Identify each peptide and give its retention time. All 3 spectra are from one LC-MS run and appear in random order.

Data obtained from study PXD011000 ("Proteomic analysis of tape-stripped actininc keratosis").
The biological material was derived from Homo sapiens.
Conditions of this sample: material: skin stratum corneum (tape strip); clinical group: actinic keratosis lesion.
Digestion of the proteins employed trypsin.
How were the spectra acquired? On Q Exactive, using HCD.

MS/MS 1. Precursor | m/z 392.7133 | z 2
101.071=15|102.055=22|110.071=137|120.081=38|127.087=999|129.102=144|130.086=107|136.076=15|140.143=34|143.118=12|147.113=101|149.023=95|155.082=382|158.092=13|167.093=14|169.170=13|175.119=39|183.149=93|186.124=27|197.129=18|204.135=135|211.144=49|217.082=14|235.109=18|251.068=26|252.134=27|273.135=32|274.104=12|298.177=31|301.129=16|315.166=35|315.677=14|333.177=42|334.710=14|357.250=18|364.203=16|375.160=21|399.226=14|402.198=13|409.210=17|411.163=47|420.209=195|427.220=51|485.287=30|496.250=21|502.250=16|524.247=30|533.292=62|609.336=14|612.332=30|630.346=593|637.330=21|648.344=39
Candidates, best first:
1. GPPISEGK 99%
Fragment assignments: 147.113 [y1] | 204.135 [y2] | 333.177 [y3] | 420.209 [y4] | 533.292 [y5] | 630.346 [y6] | 315.677 [y6++] | 364.203 [y7++] | 155.082 [b2] | 252.134 [b3] | 129.102 [y1-H2O] | 130.086 [y1-NH3] | 186.124 [y2-H2O] | 315.166 [y3-H2O] | 402.198 [y4-H2O] | 612.332 [y6-H2O] | 127.087 [a2] | 183.149 [internal PI-CO] | 211.144 [internal PI] | 217.082 [internal SE] | 274.104 [internal SEG] | 298.177 [internal PIS] | 427.220 [internal PISE] | 102.055 [imm(E)]
Eluted at 40.2 min

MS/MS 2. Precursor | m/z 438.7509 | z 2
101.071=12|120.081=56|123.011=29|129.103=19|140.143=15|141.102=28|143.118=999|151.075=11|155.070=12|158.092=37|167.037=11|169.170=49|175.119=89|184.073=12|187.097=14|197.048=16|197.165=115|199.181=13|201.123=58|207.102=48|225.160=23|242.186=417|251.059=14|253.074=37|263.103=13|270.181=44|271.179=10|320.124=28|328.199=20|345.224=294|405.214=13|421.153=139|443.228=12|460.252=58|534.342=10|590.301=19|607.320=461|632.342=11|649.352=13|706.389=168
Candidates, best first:
1. (cam)-LVFDGLR 90%
Fragment assignments: 175.119 [y1] | 345.224 [y3] | 460.252 [y4] | 607.320 [y5] | 706.389 [y6] | 270.181 [b2] | 158.092 [y1-NH3] | 271.179 [y2-NH3] | 328.199 [y3-NH3] | 443.228 [y4-NH3] | 143.118 [a1] | 242.186 [a2] | 263.103 [internal FD] | 320.124 [internal FDG] | 120.081 [imm(F)]
Eluted at 98.5 min

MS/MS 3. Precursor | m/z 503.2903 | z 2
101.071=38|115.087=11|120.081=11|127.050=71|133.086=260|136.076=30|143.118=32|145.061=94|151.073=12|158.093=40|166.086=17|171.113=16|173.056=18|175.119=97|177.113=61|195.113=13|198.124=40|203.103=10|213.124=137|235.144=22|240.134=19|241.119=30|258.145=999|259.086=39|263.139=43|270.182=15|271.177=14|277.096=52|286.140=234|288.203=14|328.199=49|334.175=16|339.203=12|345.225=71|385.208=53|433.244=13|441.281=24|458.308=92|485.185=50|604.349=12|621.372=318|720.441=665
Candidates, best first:
1. (cam)-DIVYIGLR 85%
2. anything else 15%
Fragment assignments: 175.119 [y1] | 288.203 [y2] | 345.225 [y3] | 458.308 [y4] | 621.372 [y5] | 720.441 [y6] | 173.056 [b1] | 286.140 [b2] | 385.208 [b3] | 158.093 [y1-NH3] | 271.177 [y2-NH3] | 328.199 [y3-NH3] | 441.281 [y4-NH3] | 604.349 [y5-NH3] | 145.061 [a1] | 258.145 [a2] | 143.118 [internal IG-CO] | 171.113 [internal IG] | 235.144 [internal VY-CO] | 263.139 [internal VY] | 334.175 [internal YIG] | 433.244 [internal VYIG] | 136.076 [imm(Y)]
Eluted at 110.3 min